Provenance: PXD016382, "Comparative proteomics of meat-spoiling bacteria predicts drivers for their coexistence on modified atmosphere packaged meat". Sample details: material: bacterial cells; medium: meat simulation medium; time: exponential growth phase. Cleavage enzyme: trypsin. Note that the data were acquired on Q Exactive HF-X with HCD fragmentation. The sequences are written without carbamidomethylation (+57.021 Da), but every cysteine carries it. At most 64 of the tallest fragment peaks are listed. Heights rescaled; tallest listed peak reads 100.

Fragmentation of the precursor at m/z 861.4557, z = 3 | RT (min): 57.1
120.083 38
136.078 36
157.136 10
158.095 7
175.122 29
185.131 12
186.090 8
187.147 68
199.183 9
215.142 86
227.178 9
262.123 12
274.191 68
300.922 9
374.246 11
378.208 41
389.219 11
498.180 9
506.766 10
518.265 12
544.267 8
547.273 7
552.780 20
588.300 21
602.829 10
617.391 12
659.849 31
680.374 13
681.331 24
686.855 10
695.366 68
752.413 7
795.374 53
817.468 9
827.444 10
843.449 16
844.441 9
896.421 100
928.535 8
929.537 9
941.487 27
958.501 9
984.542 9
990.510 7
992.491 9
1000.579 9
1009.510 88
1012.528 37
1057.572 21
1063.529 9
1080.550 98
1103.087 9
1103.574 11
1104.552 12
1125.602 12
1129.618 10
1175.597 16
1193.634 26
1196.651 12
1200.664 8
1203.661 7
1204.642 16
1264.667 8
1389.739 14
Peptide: TIYPPKEEVFNALALTNYEDVR (99%)
Modifications: none
Precursor mass error: +15.0 ppm
Backbone bonds with an ion: 16 of 21
Protein: Uracil-DNA glycosylase (ung, A0A2X0RVD1)
Protein positions: 39-60
Organism: Brochothrix thermosphacta
Precursor neutral mass: 2581.345 Da
Residues the ladder does not order: T1-I2, P4-E8
Fragment annotation:
120.083 38 Imm-F
136.078 36 Imm-Y
157.136 10 int AL-CO
158.095 7 y1-NH3
175.122 29 y1
185.131 12 int AL
186.090 8 int NA
187.147 68 a2
199.183 9 unassigned
215.142 86 b2
227.178 9 unassigned
262.123 12 int FN
274.191 68 y2
300.922 9 unassigned
374.246 11 unassigned
378.208 41 b3
389.219 11 y3
498.180 9 unassigned
506.766 10 unassigned
518.265 12 y4
544.267 8 unassigned
547.273 7 unassigned
552.780 20 unassigned
588.300 21 unassigned
602.829 10 b10(2+)
617.391 12 unassigned
659.849 31 b11(2+)
680.374 13 int PPKEEV
681.331 24 y5
686.855 10 b12-NH3(2+)
695.366 68 b12(2+)
752.413 7 unassigned
795.374 53 y6
817.468 9 unassigned
827.444 10 unassigned
843.449 16 unassigned
844.441 9 unassigned
896.421 100 y7
928.535 8 unassigned
929.537 9 unassigned
941.487 27 unassigned
958.501 9 b8
984.542 9 unassigned
990.510 7 unassigned
992.491 9 y8-NH3
1000.579 9 unassigned
1009.510 88 y8
1012.528 37 unassigned
1057.572 21 b9
1063.529 9 y9-NH3
1080.550 98 y9
1103.087 9 y19(2+)
1103.574 11 unassigned
1104.552 12 unassigned
1125.602 12 unassigned
1129.618 10 unassigned
1175.597 16 y20-H2O(2+)
1193.634 26 y10
1196.651 12 unassigned
1200.664 8 unassigned
1203.661 7 unassigned
1204.642 16 b10
1264.667 8 y11
1389.739 14 unassigned